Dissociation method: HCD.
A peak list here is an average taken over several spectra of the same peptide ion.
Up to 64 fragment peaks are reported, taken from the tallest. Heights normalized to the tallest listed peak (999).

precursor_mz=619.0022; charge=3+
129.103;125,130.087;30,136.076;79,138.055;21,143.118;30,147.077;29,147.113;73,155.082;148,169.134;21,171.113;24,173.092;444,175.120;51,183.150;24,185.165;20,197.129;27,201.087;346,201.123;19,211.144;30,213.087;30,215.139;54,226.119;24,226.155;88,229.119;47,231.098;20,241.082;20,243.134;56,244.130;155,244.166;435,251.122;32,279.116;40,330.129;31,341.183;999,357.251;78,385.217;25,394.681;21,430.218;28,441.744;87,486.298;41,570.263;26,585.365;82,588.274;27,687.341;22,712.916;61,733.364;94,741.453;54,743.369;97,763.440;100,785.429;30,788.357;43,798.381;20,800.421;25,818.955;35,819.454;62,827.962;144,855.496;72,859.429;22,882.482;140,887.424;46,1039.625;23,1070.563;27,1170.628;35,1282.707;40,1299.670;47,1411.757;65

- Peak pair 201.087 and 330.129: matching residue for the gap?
  That is a gap of 129.042, so it matches glutamate (E) (residue mass 129.043).

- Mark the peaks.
  y1 +K at 147.11; y2 +P at 244.17; y3 +L at 357.25; y4 +E at 486.30; y5 +V at 585.37; y7 +GV at 741.45; y8 +N at 855.50; y13++ at 712.92; y14++ +T at 763.44; y15++ +E at 827.96; b2 +AE at 201.09; b3 +E at 330.13; b7 at 788.36; b7++ at 394.68; b8 +V at 887.42; y1-H2O at 129.10; y1-NH3 at 130.09; y2-H2O at 226.16; y15-H2O++ at 818.96; y15-NH3++ at 819.45; a2 at 173.09; a8 at 859.43; int. LP-CO at 183.15; int. VE-CO at 201.12; int. LP at 211.14; int. ET-H2O at 213.09; int. EL-CO at 215.14; int. VE at 229.12; int. ET at 231.10; int. EL at 243.13

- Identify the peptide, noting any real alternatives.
  AEETSNRVINGVVELPK, confident